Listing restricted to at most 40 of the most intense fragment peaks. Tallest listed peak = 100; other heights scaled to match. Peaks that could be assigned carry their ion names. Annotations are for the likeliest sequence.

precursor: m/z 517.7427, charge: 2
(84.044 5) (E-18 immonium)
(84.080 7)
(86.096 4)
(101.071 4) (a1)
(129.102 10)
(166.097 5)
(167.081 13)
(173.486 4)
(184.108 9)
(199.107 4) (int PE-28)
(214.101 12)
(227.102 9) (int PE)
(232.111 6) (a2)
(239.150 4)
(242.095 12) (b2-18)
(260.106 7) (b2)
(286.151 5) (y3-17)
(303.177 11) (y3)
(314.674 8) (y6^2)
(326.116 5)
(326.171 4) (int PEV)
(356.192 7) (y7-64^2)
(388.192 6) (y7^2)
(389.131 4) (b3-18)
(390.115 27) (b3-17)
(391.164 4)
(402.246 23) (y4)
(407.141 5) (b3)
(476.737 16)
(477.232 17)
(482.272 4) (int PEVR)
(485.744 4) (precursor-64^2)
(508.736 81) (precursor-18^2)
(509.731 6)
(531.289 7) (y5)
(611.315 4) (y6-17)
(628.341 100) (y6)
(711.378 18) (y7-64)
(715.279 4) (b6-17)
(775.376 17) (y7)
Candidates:
1. QMM[Oxidation]PEVRGA	0.99
Mass error: +2.3 ppm
Share of listed intensity explained: 77%
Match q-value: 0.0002
Taxon: Homo sapiens
Precursor neutral mass: 1033.471 Da

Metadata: Sample source (organism): Homo sapiens. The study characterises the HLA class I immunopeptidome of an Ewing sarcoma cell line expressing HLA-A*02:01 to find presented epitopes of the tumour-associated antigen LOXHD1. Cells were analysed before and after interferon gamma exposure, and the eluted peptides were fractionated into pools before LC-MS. Peptides analyzed as is, no protease digest. The measurements used Orbitrap Fusion as the mass spectrometer and HCD for fragmentation.